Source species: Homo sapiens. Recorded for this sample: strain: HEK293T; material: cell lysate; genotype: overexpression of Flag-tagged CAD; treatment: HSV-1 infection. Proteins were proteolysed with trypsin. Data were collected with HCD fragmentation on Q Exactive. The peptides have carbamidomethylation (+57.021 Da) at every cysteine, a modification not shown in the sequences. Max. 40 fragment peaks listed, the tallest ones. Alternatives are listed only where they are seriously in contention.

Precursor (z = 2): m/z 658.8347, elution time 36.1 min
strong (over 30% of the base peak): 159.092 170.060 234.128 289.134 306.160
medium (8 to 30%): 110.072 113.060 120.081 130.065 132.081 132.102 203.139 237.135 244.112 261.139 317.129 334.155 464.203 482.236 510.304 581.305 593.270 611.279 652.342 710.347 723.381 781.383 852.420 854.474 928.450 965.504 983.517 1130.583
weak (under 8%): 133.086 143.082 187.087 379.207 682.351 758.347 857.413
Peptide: WFESSGIHVAAL, probability 0.99
Modified residues: none; Monoisotopic mass: 1315.6561 Da; Error: -0.9 ppm; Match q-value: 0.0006; Protein: Multifunctional protein CAD (CAD, P27708); Location: 75-86; Taxon: Homo sapiens; Peptide ends: one end was not made by the enzyme
Peak assignments: 110.07 is imm. H, 120.08 is imm. F, 132.10 is y1, 143.08 is int(AA), 159.09 is imm. W, 203.14 is y2, 237.14 is int(HV), 306.16 is a2, 334.16 is b2, 379.21 is int(HVAA), 510.30 is y5, 854.47 is y9, 965.50 is y10-H2O, 983.52 is y10, 1130.58 is y11